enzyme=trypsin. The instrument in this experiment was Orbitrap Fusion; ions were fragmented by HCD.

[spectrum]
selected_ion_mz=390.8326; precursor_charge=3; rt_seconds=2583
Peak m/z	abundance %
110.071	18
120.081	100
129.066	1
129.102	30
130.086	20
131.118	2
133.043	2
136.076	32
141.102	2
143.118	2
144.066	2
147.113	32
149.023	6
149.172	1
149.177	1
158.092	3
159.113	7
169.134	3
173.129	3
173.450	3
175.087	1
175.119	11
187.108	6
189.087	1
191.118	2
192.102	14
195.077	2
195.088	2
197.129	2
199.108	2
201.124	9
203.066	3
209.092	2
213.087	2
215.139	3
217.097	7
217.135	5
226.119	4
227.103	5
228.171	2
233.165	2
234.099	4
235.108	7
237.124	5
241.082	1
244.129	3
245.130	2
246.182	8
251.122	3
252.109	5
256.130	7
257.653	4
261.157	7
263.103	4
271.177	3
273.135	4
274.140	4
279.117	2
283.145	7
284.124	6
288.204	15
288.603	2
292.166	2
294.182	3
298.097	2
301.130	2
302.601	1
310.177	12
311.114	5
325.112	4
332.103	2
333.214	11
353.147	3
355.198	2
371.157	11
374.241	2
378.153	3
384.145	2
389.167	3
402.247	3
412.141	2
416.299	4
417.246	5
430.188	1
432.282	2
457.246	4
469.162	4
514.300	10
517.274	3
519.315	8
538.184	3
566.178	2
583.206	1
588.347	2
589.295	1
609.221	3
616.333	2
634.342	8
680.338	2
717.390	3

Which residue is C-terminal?
Lysine, symbol K.

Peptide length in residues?
Residue count: 10.

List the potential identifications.
GGHC(+57.02)GNMFYK (almost certain, 99%)

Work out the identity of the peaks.
110.071 [imm. H] | 120.081 [imm. F] | 129.102 [y1-H2O] | 130.086 [y1-NH3] | 133.043 [imm. C(cam)] | 136.076 [imm. Y] | 147.113 [y1] | 234.099 [b3-H2O] | 252.109 [b3] | 292.166 [y2-H2O] | 310.177 [y2] | 332.103 [C(+57.02)GN internal] | 384.145 [a4] | 412.141 [b4] | 457.246 [y3] | 469.162 [b5] | 566.178 [b6-NH3] | 583.206 [b6]

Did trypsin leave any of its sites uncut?
Missed cleavages: none.